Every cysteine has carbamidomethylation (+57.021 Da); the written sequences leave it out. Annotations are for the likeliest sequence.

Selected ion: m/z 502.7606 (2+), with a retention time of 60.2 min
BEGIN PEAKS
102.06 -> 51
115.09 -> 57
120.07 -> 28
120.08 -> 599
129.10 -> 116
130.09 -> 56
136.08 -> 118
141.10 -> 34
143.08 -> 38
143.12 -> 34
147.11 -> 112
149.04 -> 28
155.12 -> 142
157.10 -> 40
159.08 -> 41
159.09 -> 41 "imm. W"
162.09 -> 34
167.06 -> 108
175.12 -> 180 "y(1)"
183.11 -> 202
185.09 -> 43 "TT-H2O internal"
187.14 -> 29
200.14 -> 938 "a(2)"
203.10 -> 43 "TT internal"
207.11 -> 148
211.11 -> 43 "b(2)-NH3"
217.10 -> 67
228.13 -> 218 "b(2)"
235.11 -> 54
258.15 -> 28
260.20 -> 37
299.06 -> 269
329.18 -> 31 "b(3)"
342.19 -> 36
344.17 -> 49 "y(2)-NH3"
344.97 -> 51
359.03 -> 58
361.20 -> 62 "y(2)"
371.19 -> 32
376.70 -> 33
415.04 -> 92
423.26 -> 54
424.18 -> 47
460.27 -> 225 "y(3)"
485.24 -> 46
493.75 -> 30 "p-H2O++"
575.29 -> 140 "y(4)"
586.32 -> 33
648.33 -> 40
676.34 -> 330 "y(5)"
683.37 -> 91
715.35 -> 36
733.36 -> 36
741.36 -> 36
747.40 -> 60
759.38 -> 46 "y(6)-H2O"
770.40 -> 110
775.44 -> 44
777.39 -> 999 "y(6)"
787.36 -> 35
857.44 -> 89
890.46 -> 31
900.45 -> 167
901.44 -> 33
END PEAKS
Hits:
#1 NLTTDVWR - 99%
Mods: none; Monoisotopic mass: 1003.5087 Da; Precursor error: -2.0 ppm; Explained intensity: 48%; Backbone bonds with an ion: 6 of 7; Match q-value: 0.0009; Source protein: Peptidase M16 N-terminal domain-containing protein (AXG93_786s1010, A0A176WJH7); Protein positions: 166-173; Observed mass: 1003.507 Da; Residues the ladder does not order: N1-L2

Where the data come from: The sample was taken from Marchantia polymorpha. Conditions of this sample: run type: fraction series; material: thallus with rhizoids; pooled conditions: Tak-1, Tak-2, Mpfer-1, Mpmri-1; extract: strong cation exchange fractionation; fraction: SCX fraction 7. enzyme=trypsin. Which instrument and fragmentation? Q Exactive Plus and HCD.